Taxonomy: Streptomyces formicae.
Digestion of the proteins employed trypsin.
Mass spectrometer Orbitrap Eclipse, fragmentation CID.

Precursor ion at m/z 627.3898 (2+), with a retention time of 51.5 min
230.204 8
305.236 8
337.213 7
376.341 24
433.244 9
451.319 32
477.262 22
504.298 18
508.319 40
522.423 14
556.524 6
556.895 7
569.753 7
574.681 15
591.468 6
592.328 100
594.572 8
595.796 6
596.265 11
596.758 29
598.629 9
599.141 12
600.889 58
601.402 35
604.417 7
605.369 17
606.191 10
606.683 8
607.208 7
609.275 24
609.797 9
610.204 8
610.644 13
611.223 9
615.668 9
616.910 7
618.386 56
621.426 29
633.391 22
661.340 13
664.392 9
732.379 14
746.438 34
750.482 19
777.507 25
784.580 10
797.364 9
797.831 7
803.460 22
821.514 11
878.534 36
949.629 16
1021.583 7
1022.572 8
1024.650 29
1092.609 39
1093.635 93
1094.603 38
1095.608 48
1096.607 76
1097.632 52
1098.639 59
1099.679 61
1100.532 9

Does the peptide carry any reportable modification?
Yes, the peptide bears a TMTpro tag on the N-terminus and a TMTpro tag on K7.

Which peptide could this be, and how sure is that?
[TMTpro]-AGAELGK[TMTpro], very high, 99%

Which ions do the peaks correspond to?
451.319 → y1
504.298 → b3
604.417 → y3-NH3
618.386 → precursor-H2O++
621.426 → y3
746.438 → b5
750.482 → y4
803.460 → b6
821.514 → y5
878.534 → y6

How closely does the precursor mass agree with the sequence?
The expected m/z is 627.3891, making the error +1.1 ppm.

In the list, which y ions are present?
y1, y3, y4, y5 and y6.

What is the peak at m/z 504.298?
The annotation at m/z 504.298 is b3, which stands for the first 3 residues (AGA), charge 1+.